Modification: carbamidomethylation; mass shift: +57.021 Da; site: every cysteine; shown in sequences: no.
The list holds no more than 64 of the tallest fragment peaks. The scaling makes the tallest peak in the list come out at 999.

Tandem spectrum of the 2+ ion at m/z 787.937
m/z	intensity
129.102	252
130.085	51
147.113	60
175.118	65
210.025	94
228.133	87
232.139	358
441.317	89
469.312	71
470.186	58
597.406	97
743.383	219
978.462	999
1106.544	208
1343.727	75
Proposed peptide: KLNIKPGQTTFDGR
ID confidence: high, 90%
Other contenders: none close
Formula: C69H115N21O21; Calculated monoisotopic mass: 1573.8576 Da; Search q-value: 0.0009; Protein match: NADH-quinone oxidoreductase subunit E (nuoE, P0AFD1); Protein positions: 112-125; Observed mass: 1573.859 Da; Stretches of unproven order: K1-I4, P6-D12
Peak annotations:
175.118,y(1)
228.133,internal LN
232.139,y(2)
441.317,a(4)
469.312,b(4)
597.406,b(5)
978.462,y(9)
1106.544,y(10)
1343.727,b(12)

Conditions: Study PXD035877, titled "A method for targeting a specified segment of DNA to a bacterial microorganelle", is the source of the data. Source organism: Escherichia coli. The study repurposes the Citrobacter freundii propanediol utilisation (Pdu) microcompartment, expressed in Escherichia coli, to package a specified DNA segment via an engineered LacI repressor targeted into the shell lumen. Twin-Strep-tagged microcompartments were affinity-purified, separated by SDS-PAGE, and selected gel bands were analysed by mass spectrometry to identify shell proteins and the PduD(1-18)-LacI-EGFP fusion. Experimental condition: strain: JW0336 (Keio collection, lacI deletion); material: affinity-purified Pdu microcompartments; treatment: L-arabinose induction; dose: 0.4% L-arabinose; time: 1 h induction; medium: M9 minimal medium with 0.2% glucose; extract: SDS-PAGE gel band tryptic digest; method: nanoLC C18, solariX XR FT-ICR, HCD MS/MS. Peptides were generated by digestion with trypsin. Dissociation method: HCD.